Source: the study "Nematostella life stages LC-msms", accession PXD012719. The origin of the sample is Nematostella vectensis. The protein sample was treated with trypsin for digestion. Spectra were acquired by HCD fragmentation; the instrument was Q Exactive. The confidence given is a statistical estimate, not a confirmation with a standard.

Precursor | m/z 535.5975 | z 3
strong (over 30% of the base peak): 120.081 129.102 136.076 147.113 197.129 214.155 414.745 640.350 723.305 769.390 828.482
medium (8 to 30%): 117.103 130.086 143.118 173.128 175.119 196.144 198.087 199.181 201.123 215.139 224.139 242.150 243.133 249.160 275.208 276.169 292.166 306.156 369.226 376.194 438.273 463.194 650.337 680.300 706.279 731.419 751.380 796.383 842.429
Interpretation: (+43.01)-HGIEADGIEAMYKK, very weak
Marked peaks:
129.102  y1-H2O
130.086  y1-NH3
136.076  Imm-Y
147.113  y1
275.208  y2
376.194  y6-H2O²⁺
438.273  y3
640.350  y5
723.305  b7
751.380  y6-H2O
769.390  y6